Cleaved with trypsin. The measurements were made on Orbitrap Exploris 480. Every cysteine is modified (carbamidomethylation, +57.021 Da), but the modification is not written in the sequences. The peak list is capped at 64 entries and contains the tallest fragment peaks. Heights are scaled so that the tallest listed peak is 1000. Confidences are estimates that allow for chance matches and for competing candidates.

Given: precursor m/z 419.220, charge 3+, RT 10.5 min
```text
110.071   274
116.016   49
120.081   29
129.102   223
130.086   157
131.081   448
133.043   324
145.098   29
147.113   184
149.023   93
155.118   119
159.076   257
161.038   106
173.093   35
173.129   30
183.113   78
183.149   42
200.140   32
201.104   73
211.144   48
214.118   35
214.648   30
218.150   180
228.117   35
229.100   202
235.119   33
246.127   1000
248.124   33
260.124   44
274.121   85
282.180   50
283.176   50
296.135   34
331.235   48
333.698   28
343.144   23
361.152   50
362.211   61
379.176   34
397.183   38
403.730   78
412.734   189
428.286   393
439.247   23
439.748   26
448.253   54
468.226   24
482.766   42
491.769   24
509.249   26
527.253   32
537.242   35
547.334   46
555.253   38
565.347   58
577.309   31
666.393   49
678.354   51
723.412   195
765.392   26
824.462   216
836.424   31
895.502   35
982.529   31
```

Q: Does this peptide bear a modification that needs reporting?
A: No reportable modification.

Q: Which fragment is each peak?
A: 246.127 [a2]; 131.081 [internal SA-CO]; 428.286 [y4]; 133.043 [a1]; 110.071 [H immonium]; 159.076 [internal SA]; 129.102 [y1-H2O]; 824.462 [y8]; 723.412 [y7]; 412.734 [y8^2]; 147.113 [y1]; 218.150 [y2]; 130.086 [y1-NH3]; 274.121 [b2]; 403.730 [y8-H2O^2]; 362.211 [y7^2]; 565.347 [y5]; 448.253 [y9^2]; 282.180 [internal PLA]; 283.176 [y5^2]; 361.152 [b3]; 666.393 [y6]; 331.235 [y3]; 211.144 [internal PL]; 260.124 [internal SAT]; 482.766 [y10-H2O^2]; 183.149 [internal PL-CO]; 397.183 [internal TGTH]; 895.502 [y9]; 173.093 [internal AT]; 296.135 [internal GTH]; 235.119 [internal HP]; 200.140 [y2-H2O]; 982.529 [y10]; 214.648 [y4^2]; 145.098 [internal AT-CO]; 333.698 [y6^2]; 439.748 [y9-H2O^2 13C]; 491.769 [y10^2]; 439.247 [y9-H2O^2]; 343.144 [b3-H2O]

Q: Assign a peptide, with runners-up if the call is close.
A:
1) CLSATGTHPLAK (confidence 99%)

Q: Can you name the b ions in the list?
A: b2 and b3.

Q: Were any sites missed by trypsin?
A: It has none.